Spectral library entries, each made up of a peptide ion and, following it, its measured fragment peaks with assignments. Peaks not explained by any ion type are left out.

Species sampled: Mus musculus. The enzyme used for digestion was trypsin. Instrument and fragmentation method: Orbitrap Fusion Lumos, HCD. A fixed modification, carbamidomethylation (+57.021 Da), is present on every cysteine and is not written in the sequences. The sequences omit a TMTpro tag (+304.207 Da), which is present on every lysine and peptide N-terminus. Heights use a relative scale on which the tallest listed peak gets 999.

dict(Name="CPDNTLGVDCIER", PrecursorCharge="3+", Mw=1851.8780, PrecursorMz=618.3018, peaks=[(1062.525, 56, "b7"), (961.479, 173, "y8"), (893.421, 120, "b5 isotope"), (892.415, 114, "b5"), (874.406, 131, "b5-H2O"), (849.394, 874, "y7 isotope"), (848.393, 824, "y7"), (791.370, 305, "b4"), (692.304, 264, "y5"), (677.326, 328, "b3"), (577.277, 300, "y4"), (465.245, 999, "b1"), (437.251, 120, "a1"), (327.130, 103, "PDN internal"), (305.215, 109, "tag ion"), (276.065, 56, "DC internal"), (213.087, 176, "PD internal"), (175.119, 255, "y1")])
Match confidence: very strong, 99%

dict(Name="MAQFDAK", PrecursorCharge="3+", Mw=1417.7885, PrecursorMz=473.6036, peaks=[(897.449, 40, "b5"), (880.421, 39, "b5-NH3"), (784.454, 98, "y4"), (765.395, 36, "b4-NH3"), (637.386, 398, "y3"), (635.352, 818, "b3"), (619.375, 89, "y3-H2O"), (607.357, 177, "a3"), (522.358, 664, "y2"), (507.293, 991, "b2"), (479.298, 104, "a2"), (451.321, 780, "y1"), (436.256, 959, "b1"), (408.261, 148, "a1"), (305.215, 200, "tag ion"), (263.103, 179, "FD internal"), (235.108, 68, "FD-CO internal"), (200.103, 59, "AQ internal"), (120.081, 999, "imm. F"), (101.071, 135, "imm. Q")])
Match confidence: very strong, 99%

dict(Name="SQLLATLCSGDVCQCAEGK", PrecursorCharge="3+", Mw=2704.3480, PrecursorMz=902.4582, peaks=[(1450.751, 100, "b11"), (1191.669, 76, "b8"), (1156.539, 180, "y7"), (1031.645, 136, "b7"), (1013.631, 240, "b7-H2O"), (996.510, 115, "y6"), (979.493, 101, "y6-NH3"), (918.559, 409, "b6"), (900.548, 383, "b6-H2O"), (868.452, 368, "y5"), (817.511, 622, "b5"), (746.474, 703, "b4"), (708.422, 417, "y4"), (637.385, 511, "y3"), (633.390, 879, "b3"), (619.375, 100, "y3-H2O"), (605.395, 111, "a3"), (520.306, 351, "b2"), (508.342, 999, "y2"), (451.320, 271, "y1"), (449.126, 97, "CQC internal"), (420.119, 266, "CSGD internal"), (392.246, 120, "b1"), (305.214, 113, "tag ion"), (289.096, 227, "CQ internal"), (260.088, 67, "SGD internal")])
Match confidence: very strong, 99%

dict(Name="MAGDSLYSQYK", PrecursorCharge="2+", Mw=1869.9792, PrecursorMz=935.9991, peaks=[(992.541, 283, "y5"), (879.454, 269, "b6"), (829.478, 349, "y4"), (766.371, 605, "b5"), (679.338, 336, "b4"), (614.382, 517, "y2"), (507.290, 270, "b2"), (451.321, 839, "y1"), (436.256, 601, "b1"), (408.261, 262, "a1"), (305.215, 999, "tag ion")])
Match confidence: very strong, 99%